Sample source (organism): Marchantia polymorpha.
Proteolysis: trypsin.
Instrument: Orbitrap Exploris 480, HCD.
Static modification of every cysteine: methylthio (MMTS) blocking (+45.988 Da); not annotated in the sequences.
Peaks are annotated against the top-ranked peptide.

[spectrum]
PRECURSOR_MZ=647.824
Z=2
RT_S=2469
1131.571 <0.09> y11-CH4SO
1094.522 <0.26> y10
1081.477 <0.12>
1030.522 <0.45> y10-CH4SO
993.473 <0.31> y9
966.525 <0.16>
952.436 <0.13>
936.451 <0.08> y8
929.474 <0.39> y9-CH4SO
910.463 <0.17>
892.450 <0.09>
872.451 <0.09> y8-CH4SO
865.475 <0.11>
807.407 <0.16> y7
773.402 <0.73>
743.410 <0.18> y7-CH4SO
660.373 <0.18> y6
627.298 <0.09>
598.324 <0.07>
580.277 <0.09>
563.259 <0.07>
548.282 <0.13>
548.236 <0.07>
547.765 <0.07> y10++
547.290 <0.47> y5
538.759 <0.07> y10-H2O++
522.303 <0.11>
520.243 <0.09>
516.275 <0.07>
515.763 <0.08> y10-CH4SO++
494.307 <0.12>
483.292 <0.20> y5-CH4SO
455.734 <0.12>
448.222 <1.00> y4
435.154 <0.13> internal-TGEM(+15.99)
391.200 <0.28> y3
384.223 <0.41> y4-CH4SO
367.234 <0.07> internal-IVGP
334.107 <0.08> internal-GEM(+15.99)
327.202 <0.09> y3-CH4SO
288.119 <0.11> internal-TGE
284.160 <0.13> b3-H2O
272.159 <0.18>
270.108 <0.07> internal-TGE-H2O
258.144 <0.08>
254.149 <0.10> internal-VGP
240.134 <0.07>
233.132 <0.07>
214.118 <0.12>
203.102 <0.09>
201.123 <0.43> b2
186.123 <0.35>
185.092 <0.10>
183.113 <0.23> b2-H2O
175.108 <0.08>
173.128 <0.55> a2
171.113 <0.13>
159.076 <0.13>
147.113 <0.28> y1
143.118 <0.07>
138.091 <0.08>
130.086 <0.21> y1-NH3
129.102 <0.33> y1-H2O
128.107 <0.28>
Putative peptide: VTTGEM(+15.99)IVGPM(+15.99)K
Reliability: 0.80
Also possible: VTTGEM(+15.99)LVGPM(+15.99)K, probability 0.20